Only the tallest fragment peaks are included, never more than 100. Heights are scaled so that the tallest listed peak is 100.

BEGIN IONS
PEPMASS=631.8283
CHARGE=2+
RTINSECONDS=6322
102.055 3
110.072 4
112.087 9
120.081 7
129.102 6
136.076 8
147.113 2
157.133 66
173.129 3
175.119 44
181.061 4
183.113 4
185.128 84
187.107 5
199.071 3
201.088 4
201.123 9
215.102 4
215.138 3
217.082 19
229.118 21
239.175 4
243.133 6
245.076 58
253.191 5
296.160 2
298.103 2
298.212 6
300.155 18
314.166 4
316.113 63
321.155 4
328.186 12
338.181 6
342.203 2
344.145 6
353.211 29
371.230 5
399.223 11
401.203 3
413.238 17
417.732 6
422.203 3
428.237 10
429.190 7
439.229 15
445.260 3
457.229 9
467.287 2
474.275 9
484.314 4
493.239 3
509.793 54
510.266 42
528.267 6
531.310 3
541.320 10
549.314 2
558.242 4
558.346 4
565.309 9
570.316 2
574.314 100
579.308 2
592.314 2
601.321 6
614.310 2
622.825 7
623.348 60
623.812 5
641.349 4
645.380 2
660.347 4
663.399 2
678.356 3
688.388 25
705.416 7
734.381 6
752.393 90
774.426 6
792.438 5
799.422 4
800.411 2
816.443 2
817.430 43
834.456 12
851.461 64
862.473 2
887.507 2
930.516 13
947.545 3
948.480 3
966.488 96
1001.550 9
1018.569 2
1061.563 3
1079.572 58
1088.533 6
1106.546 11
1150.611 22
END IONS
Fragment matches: [(574.31, "y9++"), (316.11, "b3"), (245.08, "b2"), (509.79, "y8++"), (175.12, "y1"), (817.43, "y6-NH3"), (353.21, "y5++"), (688.39, "y5-NH3"), (217.08, "a2"), (930.52, "y7-NH3"), (834.46, "y6"), (541.32, "y4-NH3"), (428.24, "y3-NH3"), (1001.55, "y8-NH3"), (474.28, "y7++"), (565.31, "y9-H2O++"), (112.09, "R-NH3 immonium"), (622.83, "precursor-H2O++"), (120.08, "F immonium"), (705.42, "y5"), (417.73, "y6++"), (1088.53, "b9"), (558.24, "b5"), (558.35, "y4"), (102.06, "E immonium"), (947.55, "y7"), (445.26, "y3"), (1018.57, "y8"), (298.10, "b3-H2O"), (816.44, "y6-H2O")]
Proposed peptide: DEAIEFINRR, 0.99
PTMs: none; Calculated mass: 1261.6415 Da; Share of listed intensity explained: 39%; Bond coverage: 8 of 9; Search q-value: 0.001; Residues the ladder does not order: N8-R9

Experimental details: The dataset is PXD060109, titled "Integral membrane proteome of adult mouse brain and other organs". Origin (species): Mus musculus. Sample details: genotype: wild type; material: bladder; extract: integral membrane fraction (carbonate-extracted); time: adult. Digestion protease: trypsin.